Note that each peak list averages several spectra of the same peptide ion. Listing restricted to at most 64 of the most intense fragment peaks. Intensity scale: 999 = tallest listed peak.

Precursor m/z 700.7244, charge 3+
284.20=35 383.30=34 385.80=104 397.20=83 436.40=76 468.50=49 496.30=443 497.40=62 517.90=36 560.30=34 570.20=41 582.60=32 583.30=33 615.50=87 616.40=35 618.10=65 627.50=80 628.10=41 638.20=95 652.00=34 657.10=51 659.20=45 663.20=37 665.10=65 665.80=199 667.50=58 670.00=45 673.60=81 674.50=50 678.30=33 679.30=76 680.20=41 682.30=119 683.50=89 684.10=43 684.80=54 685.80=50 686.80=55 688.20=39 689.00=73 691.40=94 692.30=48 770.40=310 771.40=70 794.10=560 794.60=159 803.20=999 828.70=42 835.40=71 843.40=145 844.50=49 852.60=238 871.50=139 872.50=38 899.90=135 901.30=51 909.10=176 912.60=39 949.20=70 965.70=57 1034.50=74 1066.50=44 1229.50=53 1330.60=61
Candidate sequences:
1. GLILVPTGDSLYTPIENIGK [99%]
Modifications: none
Elemental formula: C96H158N22O30
Theoretical neutral mass: 2099.1514 Da
Bonds covered: 9 of 19
Taxon: Schizosaccharomyces pombe
Peak labels:
284.20=35(b3) 383.30=34(?) 385.80=104(y7 2+) 397.20=83(b4) 436.40=76(?) 468.50=49(?) 496.30=443(b5) 497.40=62(b5 isotope) 517.90=36(?) 560.30=34(y5) 570.20=41(?) 582.60=32(?) 583.30=33(?) 615.50=87(b12 2+) 616.40=35(?) 618.10=65(?) 627.50=80(?) 628.10=41(?) 638.20=95(?) 652.00=34(?) 657.10=51(?) 659.20=45(?) 663.20=37(?) 665.10=65(?) 665.80=199(b13 2+) 667.50=58(?) 670.00=45(?) 673.60=81(?) 674.50=50(?) 678.30=33(?) 679.30=76(?) 680.20=41(?) 682.30=119(?) 683.50=89(?) 684.10=43(?) 684.80=54(?) 685.80=50(?) 686.80=55(?) 688.20=39(?) 689.00=73(?) 691.40=94(?) 692.30=48(?) 770.40=310(y7) 771.40=70(y7 isotope) 794.10=560(y15-H2O 2+) 794.60=159(?) 803.20=999(y15 2+) 828.70=42(?) 835.40=71(b16 2+) 843.40=145(y16-H2O 2+) 844.50=49(?) 852.60=238(y16 2+) 871.50=139(y8) 872.50=38(y8 isotope) 899.90=135(y17-H2O 2+) 901.30=51(?) 909.10=176(y17 2+) 912.60=39(?) 949.20=70(?) 965.70=57(y18 2+) 1034.50=74(y9) 1066.50=44(b11) 1229.50=53(b12) 1330.60=61(b13)

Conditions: Biological source: Schizosaccharomyces pombe. Spectra were acquired by CID fragmentation. Fragments were measured at unit resolution, so match them within 0.5 m/z.